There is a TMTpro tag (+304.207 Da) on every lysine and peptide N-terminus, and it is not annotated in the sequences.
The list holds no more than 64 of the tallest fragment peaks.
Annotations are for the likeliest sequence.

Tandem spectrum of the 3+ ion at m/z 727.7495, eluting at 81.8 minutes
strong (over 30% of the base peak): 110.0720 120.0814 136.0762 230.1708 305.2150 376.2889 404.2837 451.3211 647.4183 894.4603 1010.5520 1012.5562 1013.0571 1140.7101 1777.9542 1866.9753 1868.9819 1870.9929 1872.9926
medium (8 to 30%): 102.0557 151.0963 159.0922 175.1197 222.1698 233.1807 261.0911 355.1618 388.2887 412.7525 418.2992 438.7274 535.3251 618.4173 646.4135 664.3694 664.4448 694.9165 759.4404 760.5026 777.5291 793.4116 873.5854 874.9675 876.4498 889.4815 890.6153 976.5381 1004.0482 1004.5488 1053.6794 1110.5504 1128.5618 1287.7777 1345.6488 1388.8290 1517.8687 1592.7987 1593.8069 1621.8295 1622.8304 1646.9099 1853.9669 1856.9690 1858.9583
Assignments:
* 451.3211 = y_1 +K
* 664.4448 = y_3 +GR
* 777.5291 = y_4 +L
* 890.6153 = y_5 +L
* 1053.6794 = y_6 +Y
* 1140.7101 = y_7 +S
* 1287.7777 = y_8 +F
* 1388.8290 = y_9 +T
* 694.9165 = y_9++
* 1517.8687 = y_10 +E
* 759.4404 = y_10++
* 1646.9099 = y_11 +E
* 1777.9542 = y_12 +M
* 889.4815 = y_12++
* 404.2837 = b_1 +V
* 535.3251 = b_2 +M
* 664.3694 = b_3 +E
* 793.4116 = b_4 +E
* 894.4603 = b_5 +T
* 1128.5618 = b_7 +FS
* 647.4183 = y_3-NH3
* 760.5026 = y_4-NH3
* 873.5854 = y_5-NH3
* 876.4498 = b_5-H2O
* 1110.5504 = b_7-H2O
* 376.2889 = a_1
* 261.0911 = int. ME
* 102.0557 = immonium E
* 120.0814 = immonium F
* 136.0762 = immonium Y
* 305.2150 = cleaved tag
Best hit: VMEETFSYLLGRK
How sure: 0.99
Formula: C87[13C]14H163N19[15N]4O27S
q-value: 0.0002
From protein: Arginase-1 (Arg1, Q61176)
Species: Mus musculus
Precursor neutral mass: 2180.227 Da

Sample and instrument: The sample under study is from Mus musculus. Conditions of this sample: run type: fraction series; material: liver; fraction: 22. Proteins were cut into peptides with trypsin. MS instrument: Orbitrap Exploris 480 | fragmentation: HCD.